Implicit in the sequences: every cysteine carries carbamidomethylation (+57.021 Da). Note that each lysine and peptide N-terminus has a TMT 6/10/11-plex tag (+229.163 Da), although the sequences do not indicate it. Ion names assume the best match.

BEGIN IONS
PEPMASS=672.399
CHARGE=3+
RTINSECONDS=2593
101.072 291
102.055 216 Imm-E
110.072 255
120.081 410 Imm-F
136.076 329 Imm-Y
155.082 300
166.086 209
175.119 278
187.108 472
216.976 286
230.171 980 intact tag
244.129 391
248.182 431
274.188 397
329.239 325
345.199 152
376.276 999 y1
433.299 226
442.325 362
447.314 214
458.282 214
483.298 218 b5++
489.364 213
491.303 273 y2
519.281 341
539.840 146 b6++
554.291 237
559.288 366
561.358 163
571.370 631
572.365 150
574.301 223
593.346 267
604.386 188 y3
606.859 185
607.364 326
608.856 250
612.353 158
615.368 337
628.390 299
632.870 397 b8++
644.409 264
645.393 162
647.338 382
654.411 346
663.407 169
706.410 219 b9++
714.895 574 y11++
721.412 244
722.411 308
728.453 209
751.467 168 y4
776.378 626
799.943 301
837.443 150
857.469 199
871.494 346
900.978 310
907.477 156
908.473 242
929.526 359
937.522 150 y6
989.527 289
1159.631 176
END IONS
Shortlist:
* KYGASIGEFIDK (confidence 0.99)
Formula: C85[13C]12H154N17[15N]3O25 | Bonds covered: 7 of 11 | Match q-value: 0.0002 | Organism: Rattus norvegicus | Precursor neutral mass: 2014.175 Da

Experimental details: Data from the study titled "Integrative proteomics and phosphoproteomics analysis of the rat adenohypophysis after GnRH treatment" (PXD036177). The sample comes from Rattus norvegicus. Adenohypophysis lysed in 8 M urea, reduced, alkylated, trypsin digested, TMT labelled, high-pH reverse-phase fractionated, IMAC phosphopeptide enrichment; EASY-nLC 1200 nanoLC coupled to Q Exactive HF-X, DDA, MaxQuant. Sample details: material: adenohypophysis; multiplexed conditions: negative control and GnRH (gonadorelin) treated. Protease: trypsin. The spectra were recorded with HCD fragmentation.